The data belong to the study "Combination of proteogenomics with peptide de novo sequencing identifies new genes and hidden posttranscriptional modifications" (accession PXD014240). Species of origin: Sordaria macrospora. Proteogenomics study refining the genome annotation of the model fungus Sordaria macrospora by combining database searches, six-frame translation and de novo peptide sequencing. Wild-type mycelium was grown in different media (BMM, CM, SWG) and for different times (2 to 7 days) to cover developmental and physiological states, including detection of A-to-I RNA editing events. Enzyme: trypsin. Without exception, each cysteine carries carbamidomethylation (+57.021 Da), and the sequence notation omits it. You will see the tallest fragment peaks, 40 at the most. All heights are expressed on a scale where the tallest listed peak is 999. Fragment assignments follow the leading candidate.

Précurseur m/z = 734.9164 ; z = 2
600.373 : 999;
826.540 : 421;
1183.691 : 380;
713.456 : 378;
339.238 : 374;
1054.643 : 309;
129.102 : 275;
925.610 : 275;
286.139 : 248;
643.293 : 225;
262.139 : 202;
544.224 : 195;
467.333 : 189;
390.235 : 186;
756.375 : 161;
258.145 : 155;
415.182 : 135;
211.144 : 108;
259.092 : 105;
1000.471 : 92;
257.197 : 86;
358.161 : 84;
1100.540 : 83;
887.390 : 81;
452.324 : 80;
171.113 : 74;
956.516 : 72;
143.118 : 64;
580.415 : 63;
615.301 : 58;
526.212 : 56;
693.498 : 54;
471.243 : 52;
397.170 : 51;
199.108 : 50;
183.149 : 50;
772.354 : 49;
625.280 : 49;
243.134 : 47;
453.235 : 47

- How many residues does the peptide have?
  Number of residues: 13.

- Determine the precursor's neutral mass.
  That works out to 1467.818 Da: (m/z − 1.00728) × 2.

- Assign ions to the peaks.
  {"y2 +KD": 262.139, "y3 +K": 390.235, "y5 +PL": 600.373, "y6 +L": 713.456, "y7 +L": 826.540, "y8 +V": 925.610, "y9 +E": 1054.643, "y10 +E": 1183.691, "b3 +DGI": 286.139, "b4 +E": 415.182, "b5 +E": 544.224, "b6 +V": 643.293, "b7 +L": 756.375, "b4-H2O": 397.170, "b5-H2O": 526.212, "b6-H2O": 625.280, "a3": 258.145, "a6": 615.301, "int. GI-CO": 143.118, "int. GI": 171.113, "int. LP-CO": 183.149, "int. LP": 211.144, "int. IE": 243.134, "int. KK": 257.197, "int. EE": 259.092, "int. PLK": 339.238, "int. EEV": 358.161, "int. LPLK": 452.324, "int. PLKK": 467.333, "int. IEEV": 471.243}

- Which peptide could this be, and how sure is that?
  DGIEEVLLPLKKD
Estimated probability: 0.99
Lower-ranked matches: none found

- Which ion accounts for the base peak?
  It is y5 at m/z 600.373: the last 5 residues (PLKKD), charge 1+.

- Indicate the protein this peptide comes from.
  Proteasome subunit beta type-6 (SMACR_04232, A0A8S8ZPC5), residues 253 to 265.

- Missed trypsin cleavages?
  Yes, 2: after K11 and K12.